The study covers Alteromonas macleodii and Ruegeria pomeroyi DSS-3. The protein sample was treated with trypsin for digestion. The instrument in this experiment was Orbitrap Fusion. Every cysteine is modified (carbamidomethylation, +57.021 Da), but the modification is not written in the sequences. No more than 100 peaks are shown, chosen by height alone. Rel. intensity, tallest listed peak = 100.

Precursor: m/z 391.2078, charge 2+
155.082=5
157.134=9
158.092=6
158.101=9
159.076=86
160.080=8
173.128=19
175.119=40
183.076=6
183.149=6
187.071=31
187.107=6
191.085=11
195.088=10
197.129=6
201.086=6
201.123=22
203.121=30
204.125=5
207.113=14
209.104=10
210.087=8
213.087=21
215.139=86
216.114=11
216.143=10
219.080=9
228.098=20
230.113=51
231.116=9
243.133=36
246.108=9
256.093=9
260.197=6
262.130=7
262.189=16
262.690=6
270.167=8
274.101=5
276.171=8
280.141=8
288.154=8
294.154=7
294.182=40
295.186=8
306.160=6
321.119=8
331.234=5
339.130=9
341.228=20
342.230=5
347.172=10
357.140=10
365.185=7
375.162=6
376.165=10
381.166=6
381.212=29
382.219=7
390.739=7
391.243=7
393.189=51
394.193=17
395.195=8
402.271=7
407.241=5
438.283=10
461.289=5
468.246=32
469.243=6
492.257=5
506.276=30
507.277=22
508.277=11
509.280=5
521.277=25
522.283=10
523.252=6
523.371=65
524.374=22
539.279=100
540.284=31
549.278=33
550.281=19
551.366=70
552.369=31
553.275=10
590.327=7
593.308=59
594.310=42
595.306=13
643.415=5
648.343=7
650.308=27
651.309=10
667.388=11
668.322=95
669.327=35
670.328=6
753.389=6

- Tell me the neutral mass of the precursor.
  With 1.00728 as the proton mass, (m/z − 1.00728) × 2 = 780.401 Da.

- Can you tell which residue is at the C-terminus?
  Lysine (K)

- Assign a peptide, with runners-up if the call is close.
  IEASSFK
Match probability: 0.99

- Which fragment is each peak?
  215.139 is a2; 216.143 is a2 isotope; 228.098 is int. ASS-H2O; 243.133 is b2; 246.108 is int. ASS; 276.171 is y2-H2O; 294.182 is y2; 295.186 is y2 isotope; 381.212 is y3; 382.219 is y3 isotope; 468.246 is y4; 521.277 is y5-H2O; 522.283 is y5-H2O isotope; 539.279 is y5; 540.284 is y5 isotope; 650.308 is y6-H2O; 651.309 is y6-H2O isotope; 668.322 is y6; 669.327 is y6 isotope; 670.328 is y6 2nd isotope

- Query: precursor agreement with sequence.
  Theoretical m/z 391.2082; mass error -0.9 ppm.

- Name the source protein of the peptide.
  Uncharacterized protein (SPO3587, Q5LMH6, Ruegeria pomeroyi), residues 116 to 122.